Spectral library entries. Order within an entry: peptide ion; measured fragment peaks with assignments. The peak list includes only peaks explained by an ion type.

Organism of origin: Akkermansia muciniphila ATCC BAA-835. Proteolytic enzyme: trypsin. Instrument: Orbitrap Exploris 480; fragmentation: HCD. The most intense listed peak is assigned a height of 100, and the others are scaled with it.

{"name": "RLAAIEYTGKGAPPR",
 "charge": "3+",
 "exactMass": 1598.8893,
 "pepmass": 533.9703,
 "mz": [136.076, 175.119, 369.226, 497.283, 528.303, 654.395, 682.408, 783.445, 817.456, 918.502, 975.529],
 "ab": [46, 28, 23, 100, 18, 65, 43, 22, 25, 18, 17],
 "label": ["Y immonium", "y1", "y3", "y5", "prec-17(3+)", "b6", "y7", "y8", "b7", "b8", "b9"]}
How sure: firm

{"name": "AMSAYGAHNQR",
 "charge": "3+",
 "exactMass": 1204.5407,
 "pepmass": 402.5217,
 "mz": [104.053, 110.071, 136.076, 175.089, 175.118, 203.085, 277.643, 341.672, 417.220, 423.204, 458.724, 502.239, 554.282, 625.319, 682.337, 845.403],
 "ab": [20, 15, 71, 57, 100, 14, 23, 33, 26, 69, 18, 33, 37, 20, 97, 43],
 "label": ["M immonium", "H immonium", "Y immonium", "a2", "y1", "b2", "y4(2+)", "y6(2+)", "y3", "y7(2+)", "y8(2+)", "y9(2+)", "y4", "y5", "y6", "y7"]}
How sure: firm

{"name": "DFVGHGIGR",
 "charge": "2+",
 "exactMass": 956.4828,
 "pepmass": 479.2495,
 "mz": [110.071, 120.081, 167.093, 175.119, 195.087, 232.141, 235.108, 263.103, 270.156, 294.154, 298.667, 345.224, 348.201, 362.171, 402.246, 421.735, 470.242, 539.305, 556.250, 579.299, 596.326, 695.395],
 "ab": [10, 6, 4, 6, 11, 5, 64, 40, 24, 2, 25, 4, 28, 3, 39, 9, 8, 23, 2, 4, 100, 42],
 "label": ["H immonium", "F immonium", "int GH-28", "y1", "int GH", "y2", "a2", "b2", "y5(2+)", "int VGH", "y6(2+)", "y3", "y7(2+)", "b3", "y4", "y8(2+)", "prec-18(2+)", "y5", "b5", "y6-17", "y6", "y7"]}
How sure: firm